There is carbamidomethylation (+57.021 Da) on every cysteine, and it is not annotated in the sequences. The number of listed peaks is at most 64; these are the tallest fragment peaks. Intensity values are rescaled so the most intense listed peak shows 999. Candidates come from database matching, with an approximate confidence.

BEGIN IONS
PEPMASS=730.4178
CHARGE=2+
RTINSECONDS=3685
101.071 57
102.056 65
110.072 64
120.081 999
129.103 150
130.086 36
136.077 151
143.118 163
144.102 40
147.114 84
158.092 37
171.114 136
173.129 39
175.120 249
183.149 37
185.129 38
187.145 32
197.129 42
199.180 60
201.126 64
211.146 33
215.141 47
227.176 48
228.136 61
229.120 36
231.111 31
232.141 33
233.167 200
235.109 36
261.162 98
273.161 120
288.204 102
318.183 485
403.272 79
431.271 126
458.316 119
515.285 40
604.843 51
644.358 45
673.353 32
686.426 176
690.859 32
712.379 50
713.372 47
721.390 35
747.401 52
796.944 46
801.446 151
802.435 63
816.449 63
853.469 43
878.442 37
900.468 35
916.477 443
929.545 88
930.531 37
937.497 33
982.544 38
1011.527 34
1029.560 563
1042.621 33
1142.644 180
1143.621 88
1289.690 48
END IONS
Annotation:
y1: 175.120
y2: 288.204
y4: 458.316
y5: 686.426
y6: 801.446
y7: 916.477
y8: 1029.560
y8^2: 515.285
y9: 1142.644
b2: 171.114
b3: 318.183
b4: 431.271
y1-NH3: 158.092
a2: 143.118
a4: 403.272
int II-CO: 199.180
int ID-CO: 201.126
int II: 227.176
int ID: 229.120
int LF-CO: 233.167
int LF: 261.162
imm(F): 120.081
Possible identities:
#1 GLFIIDDK[Succinyl]GILR	90%
Mods: succinylation on K8 | Share of listed intensity explained: 67% | Bonds covered: 9 of 11 | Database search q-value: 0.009 | Residues the ladder does not order: G1-L2, G9-I10

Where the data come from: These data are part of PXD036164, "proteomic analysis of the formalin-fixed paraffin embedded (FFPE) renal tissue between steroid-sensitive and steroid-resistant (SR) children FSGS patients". Organism: Homo sapiens. Pediatric focal segmental glomerulosclerosis patients were compared by steroid response to find proteins and pathways linked to steroid resistance. Formalin-fixed paraffin-embedded renal biopsies from steroid-sensitive and steroid-resistant patients were profiled by label-free LC-MS/MS proteomics. Sample conditions: material: kidney biopsy, formalin-fixed paraffin-embedded; clinical group: focal segmental glomerulosclerosis (children). Digestion was done with trypsin. Setup: Q Exactive HF, HCD.